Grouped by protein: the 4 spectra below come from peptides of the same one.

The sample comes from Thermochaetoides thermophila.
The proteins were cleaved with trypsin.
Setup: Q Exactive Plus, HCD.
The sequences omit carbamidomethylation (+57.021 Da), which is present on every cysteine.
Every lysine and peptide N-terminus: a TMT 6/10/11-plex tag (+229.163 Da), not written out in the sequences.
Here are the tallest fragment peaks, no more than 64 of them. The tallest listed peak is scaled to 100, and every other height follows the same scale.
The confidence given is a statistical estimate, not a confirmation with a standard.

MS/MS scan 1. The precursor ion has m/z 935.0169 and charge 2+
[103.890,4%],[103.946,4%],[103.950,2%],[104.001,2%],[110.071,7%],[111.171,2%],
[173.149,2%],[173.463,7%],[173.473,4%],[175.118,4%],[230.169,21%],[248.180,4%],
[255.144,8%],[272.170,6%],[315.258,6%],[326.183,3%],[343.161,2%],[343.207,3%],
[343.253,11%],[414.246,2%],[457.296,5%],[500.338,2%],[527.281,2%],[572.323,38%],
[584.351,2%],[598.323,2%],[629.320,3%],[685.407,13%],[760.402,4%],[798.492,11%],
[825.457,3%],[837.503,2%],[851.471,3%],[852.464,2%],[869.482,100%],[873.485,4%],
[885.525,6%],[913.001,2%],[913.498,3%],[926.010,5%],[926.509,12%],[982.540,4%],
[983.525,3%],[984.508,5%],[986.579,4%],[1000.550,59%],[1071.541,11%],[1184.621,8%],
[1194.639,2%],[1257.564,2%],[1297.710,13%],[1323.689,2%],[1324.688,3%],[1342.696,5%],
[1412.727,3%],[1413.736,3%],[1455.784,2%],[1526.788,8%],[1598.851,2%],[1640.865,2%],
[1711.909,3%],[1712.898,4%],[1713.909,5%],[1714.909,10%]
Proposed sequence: LNDLLSDPTSGIAAPR
Probability correct: 99%
Fragment assignments:
y1	175.118
cleaved tag	230.169
y2-NH3	255.144
y2	272.170
a1	315.258
y3-NH3	326.183
int(NDL)	343.161
y3	343.207
b1	343.253
y4	414.246
b2	457.296
int(PTSGIA)	527.281
b3	572.323
y6	584.351
b4	685.407
b5	798.492
y9-H2O	851.471
y9-NH3	852.464
y9	869.482
b6	885.525
parent-H2O++	926.010
parent-NH3++	926.509
b7-H2O	982.540
b7-NH3	983.525
y10	984.508
b7	1000.550
y11	1071.541
y12	1184.621
y13	1297.710
b11-H2O	1324.688
b11	1342.696
y14	1412.727
y14 iso1	1413.736
b12	1455.784
y15	1526.788

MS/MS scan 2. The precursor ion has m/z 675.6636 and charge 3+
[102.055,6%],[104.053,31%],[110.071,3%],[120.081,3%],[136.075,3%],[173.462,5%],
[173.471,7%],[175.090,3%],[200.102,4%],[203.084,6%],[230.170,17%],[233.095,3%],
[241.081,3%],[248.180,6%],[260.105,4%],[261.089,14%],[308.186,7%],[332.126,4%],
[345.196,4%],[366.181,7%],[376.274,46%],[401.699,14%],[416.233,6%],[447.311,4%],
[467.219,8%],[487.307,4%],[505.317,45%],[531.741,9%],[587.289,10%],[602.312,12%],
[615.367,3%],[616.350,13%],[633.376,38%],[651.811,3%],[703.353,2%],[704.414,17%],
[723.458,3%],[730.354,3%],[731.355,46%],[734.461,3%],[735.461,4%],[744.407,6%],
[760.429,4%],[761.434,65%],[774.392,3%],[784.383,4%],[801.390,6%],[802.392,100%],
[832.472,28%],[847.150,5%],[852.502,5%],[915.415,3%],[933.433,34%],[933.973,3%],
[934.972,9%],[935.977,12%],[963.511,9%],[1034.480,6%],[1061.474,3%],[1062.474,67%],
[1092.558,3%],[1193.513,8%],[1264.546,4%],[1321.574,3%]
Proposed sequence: DAWEAMEMAGAQEK
Probability correct: 99%
Fragment assignments:
immonium E	102.055
immonium M	104.053
int(AM-CO)	175.090
int(AQ)	200.102
int(AM)	203.084
cleaved tag	230.170
int(ME-CO)	233.095
int(MAG)	260.105
int(ME)	261.089
y3-H2O++	308.186
int(EAM)	332.126
b1	345.196
y1	376.274
b2	416.233
y2-H2O	487.307
y2	505.317
b3	602.312
y3-H2O	615.367
y3-NH3	616.350
y3	633.376
y4	704.414
b4	731.355
y5-NH3	744.407
y5	761.434
a5	774.392
b5-H2O	784.383
b5	802.392
y6	832.472
b6-H2O	915.415
b6	933.433
y7	963.511
a7	1034.480
b7	1062.474
y8	1092.558
b8	1193.513
b9	1264.546
b10	1321.574

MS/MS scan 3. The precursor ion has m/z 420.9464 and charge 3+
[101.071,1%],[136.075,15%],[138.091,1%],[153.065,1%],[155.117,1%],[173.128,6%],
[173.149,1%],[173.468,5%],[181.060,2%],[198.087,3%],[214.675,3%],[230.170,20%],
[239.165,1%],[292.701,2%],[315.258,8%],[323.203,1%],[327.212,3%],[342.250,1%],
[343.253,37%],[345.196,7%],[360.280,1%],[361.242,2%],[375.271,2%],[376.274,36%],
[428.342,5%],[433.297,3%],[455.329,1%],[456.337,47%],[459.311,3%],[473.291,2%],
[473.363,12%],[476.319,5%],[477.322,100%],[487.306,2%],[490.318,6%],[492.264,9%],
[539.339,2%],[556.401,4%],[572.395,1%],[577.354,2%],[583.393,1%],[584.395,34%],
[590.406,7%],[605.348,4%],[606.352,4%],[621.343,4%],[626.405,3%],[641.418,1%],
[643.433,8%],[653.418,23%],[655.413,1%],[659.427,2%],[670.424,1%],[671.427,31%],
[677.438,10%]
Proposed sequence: LIQSITK
Probability correct: 99%
Fragment assignments:
immonium Q	101.071
cleaved tag	230.170
y2++	239.165
a1	315.258
b1	343.253
y1	376.274
a2	428.342
b2	456.337
y2-H2O	459.311
y2	477.322
a3	556.401
y3-H2O	572.395
b3	584.395
y3	590.406
a4	643.433
b4-H2O	653.418
y4-H2O	659.427
b4	671.427
y4	677.438

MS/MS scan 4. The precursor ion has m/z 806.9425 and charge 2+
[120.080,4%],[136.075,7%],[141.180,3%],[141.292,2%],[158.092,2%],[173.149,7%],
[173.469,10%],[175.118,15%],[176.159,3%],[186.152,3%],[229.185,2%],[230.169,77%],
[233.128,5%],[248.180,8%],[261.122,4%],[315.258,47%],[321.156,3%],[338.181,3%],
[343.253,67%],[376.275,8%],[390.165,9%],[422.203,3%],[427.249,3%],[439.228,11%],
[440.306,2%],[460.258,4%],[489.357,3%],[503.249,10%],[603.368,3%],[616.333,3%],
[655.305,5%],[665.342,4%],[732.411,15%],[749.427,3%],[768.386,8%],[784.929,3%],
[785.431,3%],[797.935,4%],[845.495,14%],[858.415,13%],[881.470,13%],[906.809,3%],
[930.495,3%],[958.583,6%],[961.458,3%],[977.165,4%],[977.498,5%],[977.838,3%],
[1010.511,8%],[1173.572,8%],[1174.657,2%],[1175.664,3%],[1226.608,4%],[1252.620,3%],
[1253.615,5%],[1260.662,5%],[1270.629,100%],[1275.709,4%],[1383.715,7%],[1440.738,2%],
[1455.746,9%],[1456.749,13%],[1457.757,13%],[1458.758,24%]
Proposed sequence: LPYEIISETYR
Probability correct: 99%
Fragment assignments:
immonium Y	136.075
y1-NH3	158.092
y1	175.118
cleaved tag	230.169
int(PY-CO)	233.128
int(PY)	261.122
a1	315.258
y2-NH3	321.156
y2	338.181
b1	343.253
int(PYE)	390.165
y3-NH3	422.203
y3	439.228
b2	440.306
int(PYEI)	503.249
b3	603.368
int(PYEII)	616.333
y5	655.305
b4	732.411
y6	768.386
parent-H2O++	797.935
b5	845.495
y7	881.470
b6	958.583
y8	1010.511
y9	1173.572
b8	1174.657
b8 iso1	1175.664
y10-H2O	1252.620
y10	1270.629
b9	1275.709

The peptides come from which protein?
ATP-dependent RNA helicase (CTHT_0033080, G0S5I5, Chaetomium thermophilum).

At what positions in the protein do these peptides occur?
LIQSITK (88-94), LNDLLSDPTSGIAAPR (221-236), LPYEIISETYR (513-523), DAWEAMEMAGAQEK (609-622).

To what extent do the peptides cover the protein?
48 of its 632 residues (8%).